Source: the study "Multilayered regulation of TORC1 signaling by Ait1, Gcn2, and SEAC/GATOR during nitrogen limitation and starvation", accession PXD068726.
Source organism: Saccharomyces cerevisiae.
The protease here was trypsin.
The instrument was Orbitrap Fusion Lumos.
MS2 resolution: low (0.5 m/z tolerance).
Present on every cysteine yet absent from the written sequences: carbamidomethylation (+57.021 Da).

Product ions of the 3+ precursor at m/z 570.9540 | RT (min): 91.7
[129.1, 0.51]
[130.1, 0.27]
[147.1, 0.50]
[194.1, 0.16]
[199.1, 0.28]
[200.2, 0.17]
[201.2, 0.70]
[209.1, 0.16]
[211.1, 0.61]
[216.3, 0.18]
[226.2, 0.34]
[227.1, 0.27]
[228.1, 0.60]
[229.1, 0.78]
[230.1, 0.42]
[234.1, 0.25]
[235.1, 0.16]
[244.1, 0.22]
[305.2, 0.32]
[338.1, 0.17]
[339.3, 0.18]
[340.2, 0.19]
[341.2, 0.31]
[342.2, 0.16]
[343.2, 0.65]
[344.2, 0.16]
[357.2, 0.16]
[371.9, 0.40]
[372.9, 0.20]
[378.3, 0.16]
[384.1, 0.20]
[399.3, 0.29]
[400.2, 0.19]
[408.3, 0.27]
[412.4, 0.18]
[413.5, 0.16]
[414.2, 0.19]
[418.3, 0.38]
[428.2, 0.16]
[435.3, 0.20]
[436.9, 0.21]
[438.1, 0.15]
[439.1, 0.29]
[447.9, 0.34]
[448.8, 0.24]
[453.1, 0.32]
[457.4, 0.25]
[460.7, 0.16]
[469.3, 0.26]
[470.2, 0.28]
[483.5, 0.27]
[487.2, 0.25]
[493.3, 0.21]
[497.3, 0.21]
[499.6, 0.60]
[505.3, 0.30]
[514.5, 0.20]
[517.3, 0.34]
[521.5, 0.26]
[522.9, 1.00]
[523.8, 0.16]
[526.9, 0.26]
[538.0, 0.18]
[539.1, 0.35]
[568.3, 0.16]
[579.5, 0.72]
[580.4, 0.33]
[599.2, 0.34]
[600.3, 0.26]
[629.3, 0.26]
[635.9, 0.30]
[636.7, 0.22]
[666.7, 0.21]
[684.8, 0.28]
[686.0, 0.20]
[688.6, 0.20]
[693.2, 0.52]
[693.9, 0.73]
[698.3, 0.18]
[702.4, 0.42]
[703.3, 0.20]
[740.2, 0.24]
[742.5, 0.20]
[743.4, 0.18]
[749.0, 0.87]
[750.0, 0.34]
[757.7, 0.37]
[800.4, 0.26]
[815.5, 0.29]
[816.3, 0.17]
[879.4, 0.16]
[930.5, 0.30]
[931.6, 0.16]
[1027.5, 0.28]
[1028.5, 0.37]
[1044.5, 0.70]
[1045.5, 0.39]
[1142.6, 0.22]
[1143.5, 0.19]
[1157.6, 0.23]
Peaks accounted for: 129.1 y1-H2O; 147.1 y1; 228.1 b2; 305.2 y7(3+); 343.2 b3; 439.1 y3-H2O or b4-NH3; 457.4 y7(2+) or y3; 487.2 y4-H3PO4; 499.6 b9(2+); 522.9 y9-H3PO4(2+); 579.5 y10-H3PO4(2+); 684.8 y11(2+); 702.4 y6-H3PO4; 703.3 y6-H3PO4 M+1; 742.5 y12(2+); 800.4 y6; 815.5 y7-H3PO4; 816.3 y7-H3PO4 M+1; 930.5 y8-H3PO4; 931.6 y8-H3PO4 M+1; 1028.5 y8; 1142.6 y9; 1143.5 y9 M+1; 1157.6 y10-H3PO4
Candidate sequences:
1) VQDLINDLSKQET(+79.97)K | 0.55
2) VQDLINDLS(+79.97)KQETK | 0.40
The site of the modification is ambiguous.
Protein match: Protein SNQ2 (SNQ2, P32568)
Position in protein: 1141-1154
Protein's organism: Saccharomyces cerevisiae
Neutral mass: 1709.840 Da